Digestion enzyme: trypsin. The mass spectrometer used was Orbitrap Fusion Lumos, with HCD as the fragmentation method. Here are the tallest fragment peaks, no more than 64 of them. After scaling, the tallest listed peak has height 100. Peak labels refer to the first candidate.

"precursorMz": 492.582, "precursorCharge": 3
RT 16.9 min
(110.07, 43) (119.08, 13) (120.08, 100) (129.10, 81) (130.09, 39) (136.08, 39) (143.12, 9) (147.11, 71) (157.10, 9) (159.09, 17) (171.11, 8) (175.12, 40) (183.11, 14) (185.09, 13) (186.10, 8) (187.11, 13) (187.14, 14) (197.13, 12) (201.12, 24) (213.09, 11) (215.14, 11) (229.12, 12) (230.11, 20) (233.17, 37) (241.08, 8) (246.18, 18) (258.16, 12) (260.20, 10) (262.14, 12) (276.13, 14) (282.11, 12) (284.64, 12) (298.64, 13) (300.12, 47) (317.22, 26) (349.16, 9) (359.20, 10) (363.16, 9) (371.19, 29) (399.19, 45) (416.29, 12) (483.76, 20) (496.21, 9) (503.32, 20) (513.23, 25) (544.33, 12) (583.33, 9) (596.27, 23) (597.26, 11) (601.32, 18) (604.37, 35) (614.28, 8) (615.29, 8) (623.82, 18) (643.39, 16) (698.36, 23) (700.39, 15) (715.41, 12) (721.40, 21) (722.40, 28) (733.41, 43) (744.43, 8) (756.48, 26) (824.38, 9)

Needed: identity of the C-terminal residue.
Lysine, K.

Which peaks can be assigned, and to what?
129.10 y1-H2O | 130.09 y1-NH3 | 147.11 y1 | 157.10 a2 | 185.09 b2 | 246.18 y2 | 282.11 b3-H2O | 300.12 b3 | 317.22 y3 | 359.20 int(TSVA) | 371.19 a4 | 399.19 b4 | 416.29 y4 | 496.21 b5-NH3 | 503.32 y5 | 513.23 b5 | 596.27 b6-H2O | 604.37 y6 | 614.28 b6 | 715.41 y7-H2O | 733.41 y7

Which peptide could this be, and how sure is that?
* PSDVNTEETSVAVK, almost certain, 99%